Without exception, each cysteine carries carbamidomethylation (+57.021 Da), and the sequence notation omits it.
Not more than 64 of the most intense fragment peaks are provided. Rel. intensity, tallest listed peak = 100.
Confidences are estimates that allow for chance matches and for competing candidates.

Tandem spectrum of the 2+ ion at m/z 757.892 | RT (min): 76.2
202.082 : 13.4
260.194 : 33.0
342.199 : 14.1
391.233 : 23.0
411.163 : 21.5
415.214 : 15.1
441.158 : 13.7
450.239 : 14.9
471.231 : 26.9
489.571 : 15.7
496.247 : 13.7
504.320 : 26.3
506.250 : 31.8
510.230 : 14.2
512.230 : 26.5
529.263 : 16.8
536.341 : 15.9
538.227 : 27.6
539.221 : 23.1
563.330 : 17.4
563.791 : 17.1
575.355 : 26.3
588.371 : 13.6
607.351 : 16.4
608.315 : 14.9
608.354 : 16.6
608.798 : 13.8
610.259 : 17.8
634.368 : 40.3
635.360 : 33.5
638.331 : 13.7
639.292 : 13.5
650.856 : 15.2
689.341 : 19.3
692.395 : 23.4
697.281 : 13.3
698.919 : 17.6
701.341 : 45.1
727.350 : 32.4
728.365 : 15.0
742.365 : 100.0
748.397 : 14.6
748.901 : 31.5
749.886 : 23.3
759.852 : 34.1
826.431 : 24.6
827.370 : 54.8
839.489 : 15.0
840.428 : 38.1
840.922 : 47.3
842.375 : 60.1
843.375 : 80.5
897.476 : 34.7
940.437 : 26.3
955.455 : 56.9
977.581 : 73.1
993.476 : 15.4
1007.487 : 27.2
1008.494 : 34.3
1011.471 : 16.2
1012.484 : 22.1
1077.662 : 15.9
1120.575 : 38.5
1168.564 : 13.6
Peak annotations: y2 260.194; y3 391.233; y4 504.320; b10(2+) 506.250; a5 510.230; b5 538.227; y5 575.355; y11(2+) 607.351; p-H2O(2+) 748.901; b8 827.370; b9 940.437; y9 977.581; b10-H2O 993.476; b10 1011.471
Candidate sequences:
- ADDHVAFAIAIMLK (prob. 0.90)
Chemical formula: C69H111N17O19S
Monoisotopic mass: 1513.7963 Da
Bonds covered: 7 of 13
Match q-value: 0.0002
From protein: Leiomodin-1 (LMOD1, P29536)
Taxon: Homo sapiens

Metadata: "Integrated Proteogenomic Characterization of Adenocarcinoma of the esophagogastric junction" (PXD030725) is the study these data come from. The sample analysed here came from Homo sapiens. Sample conditions: material: esophagogastric junction tissue. Protein cleavage by trypsin. Instrument = autoflex.